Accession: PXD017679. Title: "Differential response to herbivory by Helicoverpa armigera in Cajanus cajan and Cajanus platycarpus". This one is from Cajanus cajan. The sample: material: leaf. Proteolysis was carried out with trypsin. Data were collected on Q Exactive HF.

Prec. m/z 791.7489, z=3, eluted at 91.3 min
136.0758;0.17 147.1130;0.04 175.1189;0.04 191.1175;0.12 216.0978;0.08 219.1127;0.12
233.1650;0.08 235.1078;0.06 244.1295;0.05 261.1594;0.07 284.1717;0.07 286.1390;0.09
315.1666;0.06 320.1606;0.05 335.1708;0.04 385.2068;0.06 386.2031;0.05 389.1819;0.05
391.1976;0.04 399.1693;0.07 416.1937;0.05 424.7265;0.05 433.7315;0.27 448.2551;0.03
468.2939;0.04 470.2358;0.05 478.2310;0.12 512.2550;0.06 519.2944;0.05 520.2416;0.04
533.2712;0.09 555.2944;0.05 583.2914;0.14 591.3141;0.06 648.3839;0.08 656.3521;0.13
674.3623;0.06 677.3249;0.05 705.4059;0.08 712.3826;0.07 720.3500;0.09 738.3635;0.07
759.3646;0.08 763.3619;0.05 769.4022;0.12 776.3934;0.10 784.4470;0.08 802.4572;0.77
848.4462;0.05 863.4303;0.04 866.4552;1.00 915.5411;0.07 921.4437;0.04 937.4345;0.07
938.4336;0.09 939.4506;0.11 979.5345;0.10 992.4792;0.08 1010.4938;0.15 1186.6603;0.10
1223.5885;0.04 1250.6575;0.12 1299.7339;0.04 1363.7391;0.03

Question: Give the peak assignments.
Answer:
147.11 y1
284.17 y2
468.29 y4
712.38 y6
769.40 y7
385.21 y7²⁺
866.46 y8
433.73 y8²⁺
979.53 y9
1250.66 y12
1363.74 y13
219.11 b2
320.16 b3
533.27 b5
677.32 b7
776.39 b8
939.45 b9
1010.49 b10
648.38 y6-CH4SO
705.41 y7-CH4SO
802.46 y8-CH4SO
915.54 y9-CH4SO
1186.66 y12-CH4SO
1299.73 y13-CH4SO
416.19 b4-H2O
759.36 b8-NH3
921.44 b9-H2O
992.48 b10-H2O
191.12 a2
216.10 int(TN)
235.11 int(YA)
244.13 int(VSG)
286.14 int(IGD)
315.17 int(TNV)
386.20 int(ATNV)
391.20 int(GVYA)
399.17 int(PGPM(+15.99))
512.26 int(PGPM(+15.99)L)
583.29 int(PGPM(+15.99)LA)
136.08 Y immonium

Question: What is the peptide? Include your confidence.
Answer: FATNVSGVYAIGDVIPGPM(+15.99)LAHK - 99%

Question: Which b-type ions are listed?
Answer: b2, b3, b5, b7, b8, b9 and b10.

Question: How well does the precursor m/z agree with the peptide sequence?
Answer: Against the calculated m/z of 791.7472, the error is +2.1 ppm.